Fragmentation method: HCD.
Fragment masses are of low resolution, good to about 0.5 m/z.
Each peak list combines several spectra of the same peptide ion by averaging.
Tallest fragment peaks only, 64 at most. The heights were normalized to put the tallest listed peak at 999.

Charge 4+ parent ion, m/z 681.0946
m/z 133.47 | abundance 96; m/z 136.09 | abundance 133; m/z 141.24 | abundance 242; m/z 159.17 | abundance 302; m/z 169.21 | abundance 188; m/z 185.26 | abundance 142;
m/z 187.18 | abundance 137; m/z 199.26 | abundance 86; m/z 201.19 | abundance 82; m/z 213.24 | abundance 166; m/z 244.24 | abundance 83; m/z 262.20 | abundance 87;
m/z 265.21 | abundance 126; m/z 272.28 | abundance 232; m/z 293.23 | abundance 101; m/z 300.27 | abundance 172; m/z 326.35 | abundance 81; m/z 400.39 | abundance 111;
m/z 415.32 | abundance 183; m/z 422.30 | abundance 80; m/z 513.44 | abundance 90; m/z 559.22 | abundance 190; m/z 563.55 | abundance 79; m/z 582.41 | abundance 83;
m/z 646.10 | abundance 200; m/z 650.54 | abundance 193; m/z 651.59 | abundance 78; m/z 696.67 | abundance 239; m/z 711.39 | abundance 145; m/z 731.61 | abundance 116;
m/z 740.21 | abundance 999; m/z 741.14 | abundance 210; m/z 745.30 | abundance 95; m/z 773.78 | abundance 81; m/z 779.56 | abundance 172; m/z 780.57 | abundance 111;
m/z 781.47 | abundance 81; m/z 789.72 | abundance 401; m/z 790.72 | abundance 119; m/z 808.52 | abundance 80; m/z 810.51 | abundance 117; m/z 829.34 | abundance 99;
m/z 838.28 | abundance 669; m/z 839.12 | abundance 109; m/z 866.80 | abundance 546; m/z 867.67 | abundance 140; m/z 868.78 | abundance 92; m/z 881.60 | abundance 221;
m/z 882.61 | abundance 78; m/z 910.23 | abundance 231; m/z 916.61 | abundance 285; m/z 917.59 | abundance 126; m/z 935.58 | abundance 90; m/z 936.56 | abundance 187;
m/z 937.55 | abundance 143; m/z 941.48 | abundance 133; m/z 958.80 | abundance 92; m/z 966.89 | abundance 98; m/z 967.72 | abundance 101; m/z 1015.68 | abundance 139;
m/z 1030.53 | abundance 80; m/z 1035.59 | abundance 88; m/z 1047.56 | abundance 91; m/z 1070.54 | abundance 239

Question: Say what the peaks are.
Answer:
244.24 y2
400.39 y3
513.44 y4
650.54 y5
779.56 y6
916.61 y7
1015.68 y8
646.10 y10(2+)
696.67 y11(2+)
740.21 y12(2+)
789.72 y13(2+)
838.28 y14(2+)
866.80 y15(2+)
910.23 y16(2+)
300.27 b2
415.32 b3
1047.56 b9
563.55 y9-18(2+)
1030.53 b9-17
272.28 a2
159.17 imm. W
651.59 y5 iso1
780.57 y6 iso1
917.59 y7 iso1

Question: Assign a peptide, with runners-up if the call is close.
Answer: LWDLNM(ox)NSGPVSTFQVHEHLRPK
Reliability: 99%

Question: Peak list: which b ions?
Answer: b2, b3 and b9.

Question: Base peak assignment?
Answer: The ion observed at m/z 740.21 is y12(2+). It represents the last 12 residues (STFQVHEHLRPK), charge 2+.